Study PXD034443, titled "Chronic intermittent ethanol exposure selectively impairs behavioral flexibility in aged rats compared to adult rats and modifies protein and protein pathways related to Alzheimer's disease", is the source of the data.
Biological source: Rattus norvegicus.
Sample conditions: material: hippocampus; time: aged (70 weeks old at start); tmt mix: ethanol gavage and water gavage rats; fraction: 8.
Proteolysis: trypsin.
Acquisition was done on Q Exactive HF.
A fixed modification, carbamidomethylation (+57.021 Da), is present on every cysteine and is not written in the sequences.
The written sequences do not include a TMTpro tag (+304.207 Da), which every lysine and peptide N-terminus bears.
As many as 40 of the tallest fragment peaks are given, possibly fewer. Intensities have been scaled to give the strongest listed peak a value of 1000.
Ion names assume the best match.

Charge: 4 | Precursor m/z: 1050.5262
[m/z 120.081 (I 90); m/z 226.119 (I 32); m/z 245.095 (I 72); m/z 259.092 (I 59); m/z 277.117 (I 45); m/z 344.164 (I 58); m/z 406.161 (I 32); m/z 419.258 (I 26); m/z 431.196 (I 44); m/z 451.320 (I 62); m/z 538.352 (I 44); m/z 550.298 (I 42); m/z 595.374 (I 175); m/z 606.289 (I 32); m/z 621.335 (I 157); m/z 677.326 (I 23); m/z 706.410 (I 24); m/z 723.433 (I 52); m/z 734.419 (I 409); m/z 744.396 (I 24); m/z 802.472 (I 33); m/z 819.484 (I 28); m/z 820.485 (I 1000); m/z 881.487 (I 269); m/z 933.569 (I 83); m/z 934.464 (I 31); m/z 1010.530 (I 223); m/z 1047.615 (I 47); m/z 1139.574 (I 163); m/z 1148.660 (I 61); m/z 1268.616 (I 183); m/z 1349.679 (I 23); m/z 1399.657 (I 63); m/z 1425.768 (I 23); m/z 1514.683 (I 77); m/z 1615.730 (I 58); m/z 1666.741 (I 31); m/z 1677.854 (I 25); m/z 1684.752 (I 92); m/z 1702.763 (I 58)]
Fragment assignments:
451.32	y(1)+
538.35	y(2)+
595.37	y(3)+
723.43	y(4)+
820.49	y(5)+
933.57	y(6)+
1047.62	y(7)+
1148.66	y(8)+
1425.77	y(10)+
419.26	b(1)+
550.30	b(2)+
621.34	b(3)+
734.42	b(4)+
881.49	b(5)+
1010.53	b(6)+
1139.57	b(7)+
1268.62	b(8)+
1399.66	b(9)+
1514.68	b(10)+
1615.73	b(11)+
1702.76	b(12)+
706.41	y(4)-NH3+
802.47	y(5)-H2O+
1684.75	b(12)-H2O+
226.12	internal PQ
245.10	internal PM(ox)
259.09	internal EE
277.12	internal FE
344.16	internal PM(ox)V
406.16	internal FEE
431.20	internal SPM(ox)V
120.08	immonium F
Candidate: NMALFEEEMDTSPM(ox)VSSLLSGLANYTNLPQGSK, very strong, 99%
Monoisotopic mass: 4198.0769 Da; Mass error: -0.3 ppm; Explained intensity: 95%; Backbone bonds with an ion: 21 of 32; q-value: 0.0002; Species: Rattus norvegicus; Measured neutral mass: 4198.076 Da; Stretches of unproven order: P13-A23, N24-Y25